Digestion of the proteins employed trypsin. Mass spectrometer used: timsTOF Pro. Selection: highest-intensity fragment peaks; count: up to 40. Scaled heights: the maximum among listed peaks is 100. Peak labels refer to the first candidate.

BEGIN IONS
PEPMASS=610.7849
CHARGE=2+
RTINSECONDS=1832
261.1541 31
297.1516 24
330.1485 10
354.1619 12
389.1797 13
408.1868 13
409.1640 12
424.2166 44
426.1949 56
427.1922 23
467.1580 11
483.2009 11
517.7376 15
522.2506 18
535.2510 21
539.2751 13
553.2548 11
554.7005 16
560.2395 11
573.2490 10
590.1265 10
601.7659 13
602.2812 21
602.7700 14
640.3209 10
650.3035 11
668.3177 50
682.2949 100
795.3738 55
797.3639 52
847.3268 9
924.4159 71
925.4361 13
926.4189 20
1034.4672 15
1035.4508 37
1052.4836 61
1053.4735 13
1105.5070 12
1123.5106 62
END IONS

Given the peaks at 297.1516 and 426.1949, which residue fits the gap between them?
Subtraction gives 129.0433, which matches the residue mass of glutamate (E) (129.0426).

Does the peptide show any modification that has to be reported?
No, none.

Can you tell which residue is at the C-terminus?
K, lysine.

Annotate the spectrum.
* 261.1541 = y2
* 297.1516 = b3
* 408.1868 = b4-H2O
* 409.1640 = b4-NH3
* 424.2166 = y3
* 426.1949 = b4
* 517.7376 = y8-H2O²⁺
* 522.2506 = b5-NH3
* 535.2510 = y4-H2O
* 539.2751 = b5
* 553.2548 = y4
* 602.2812 = p-NH3²⁺
* 640.3209 = a6
* 650.3035 = b6-H2O
* 668.3177 = b6
* 682.2949 = y5
* 795.3738 = y6
* 797.3639 = b7
* 924.4159 = y7
* 1034.4672 = y8-H2O
* 1035.4508 = y8-NH3
* 1052.4836 = y8
* 1105.5070 = y9-H2O
* 1123.5106 = y9

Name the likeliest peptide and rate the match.
1. PAQELEEYNK (0.99)

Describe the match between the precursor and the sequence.
By calculation the m/z is 610.7933, which means an error of -13.8 ppm.